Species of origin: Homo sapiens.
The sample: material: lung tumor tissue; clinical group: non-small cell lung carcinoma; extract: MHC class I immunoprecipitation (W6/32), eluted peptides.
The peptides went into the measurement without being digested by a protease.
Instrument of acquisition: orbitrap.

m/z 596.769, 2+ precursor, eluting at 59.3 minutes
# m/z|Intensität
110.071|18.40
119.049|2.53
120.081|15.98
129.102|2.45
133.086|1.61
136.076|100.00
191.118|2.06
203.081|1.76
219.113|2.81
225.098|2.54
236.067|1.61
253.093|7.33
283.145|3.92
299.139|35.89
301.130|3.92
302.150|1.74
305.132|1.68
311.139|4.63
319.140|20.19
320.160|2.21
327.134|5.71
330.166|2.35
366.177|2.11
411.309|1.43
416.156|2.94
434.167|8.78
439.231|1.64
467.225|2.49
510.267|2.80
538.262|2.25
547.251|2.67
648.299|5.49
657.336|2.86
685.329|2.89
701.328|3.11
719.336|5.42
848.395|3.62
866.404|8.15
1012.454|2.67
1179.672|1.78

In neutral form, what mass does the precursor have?
M = (m/z − 1.00728) × 2 = 1191.523 Da.

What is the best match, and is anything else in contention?
#1 YYFATLDHY (99%)

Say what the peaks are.
imm(H) 110.071 | imm(F) 120.081 | imm(Y) 136.076 | internal FA-CO 191.118 | internal FA 219.113 | internal DH-CO 225.098 | internal DH 253.093 | internal YF-CO 283.145 | a2 299.139 | y2-H2O 301.130 | internal FAT-H2O 302.150 | internal YF 311.139 | y2 319.140 | internal FAT 320.160 | b2 327.134 | internal TLD 330.166 | internal LDH 366.177 | y3-H2O 416.156 | y3 434.167 | internal TLDH 467.225 | y4 547.251 | y5 648.299 | y6-H2O 701.328 | y6 719.336 | y7-H2O 848.395 | y7 866.404

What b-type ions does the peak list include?
b2.

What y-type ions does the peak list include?
y2, y3, y4, y5, y6 and y7.

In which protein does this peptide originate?
Laminin subunit beta-1 (LAMB1, P07942), residues 547 to 555.

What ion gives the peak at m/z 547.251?
At m/z 547.251: y4, corresponding to the last 4 residues (LDHY), charge 1+.